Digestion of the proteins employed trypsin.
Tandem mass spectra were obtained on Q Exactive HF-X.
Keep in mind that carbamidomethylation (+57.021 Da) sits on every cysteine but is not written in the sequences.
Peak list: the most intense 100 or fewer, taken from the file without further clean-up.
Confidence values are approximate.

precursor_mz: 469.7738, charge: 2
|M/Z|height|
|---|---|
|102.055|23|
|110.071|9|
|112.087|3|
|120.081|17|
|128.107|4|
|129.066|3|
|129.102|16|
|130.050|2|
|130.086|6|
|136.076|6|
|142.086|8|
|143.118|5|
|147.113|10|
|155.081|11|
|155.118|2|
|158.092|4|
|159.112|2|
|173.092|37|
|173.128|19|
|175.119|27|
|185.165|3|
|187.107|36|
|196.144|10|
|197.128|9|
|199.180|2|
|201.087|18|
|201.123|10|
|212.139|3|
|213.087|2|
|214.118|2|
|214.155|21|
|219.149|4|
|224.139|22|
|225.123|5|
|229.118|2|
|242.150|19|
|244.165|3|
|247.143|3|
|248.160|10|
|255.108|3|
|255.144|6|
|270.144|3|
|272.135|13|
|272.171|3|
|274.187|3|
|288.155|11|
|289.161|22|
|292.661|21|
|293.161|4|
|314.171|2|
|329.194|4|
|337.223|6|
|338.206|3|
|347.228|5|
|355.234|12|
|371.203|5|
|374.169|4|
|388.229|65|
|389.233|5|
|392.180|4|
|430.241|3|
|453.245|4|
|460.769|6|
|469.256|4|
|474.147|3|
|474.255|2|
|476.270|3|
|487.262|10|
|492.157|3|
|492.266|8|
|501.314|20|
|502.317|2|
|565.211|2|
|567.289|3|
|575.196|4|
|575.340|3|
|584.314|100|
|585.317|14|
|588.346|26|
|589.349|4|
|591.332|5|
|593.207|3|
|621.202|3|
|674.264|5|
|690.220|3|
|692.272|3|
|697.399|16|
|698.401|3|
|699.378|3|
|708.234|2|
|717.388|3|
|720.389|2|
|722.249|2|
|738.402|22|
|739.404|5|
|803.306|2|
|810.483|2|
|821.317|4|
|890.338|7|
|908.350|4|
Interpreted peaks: 584.314 y6, 175.119 y1, 224.139 b2-H2O, 292.661 y6(2+), 214.155 a2, 242.150 b2, 697.399 y7, 585.317 y6 M+1, 355.234 b3, 487.262 y5, 255.144 y2-NH3, 460.769 precursor-H2O(2+), 337.223 b3-H2O, 225.123 b2-NH3, 158.092 y1-NH3, 293.161 y6(2+) M+1, 698.401 y7 M+1, 567.289 y6-NH3, 430.241 y4, 272.171 y2, 112.087 imm(R-NH3), 338.206 b3-NH3, 810.483 y8
Leading candidate: QLIPGSAPR
Match confidence: 0.99
Also possible: none close
Chemical formula: C41H71N13O12 | Calculated monoisotopic mass: 937.5345 Da | Share of listed intensity explained: 34% | Bonds covered: 7 of 8 | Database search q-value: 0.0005 | Neutral mass: 937.533 Da | Cleavage: one end was not made by the enzyme | Stretches of unproven order: S6-A7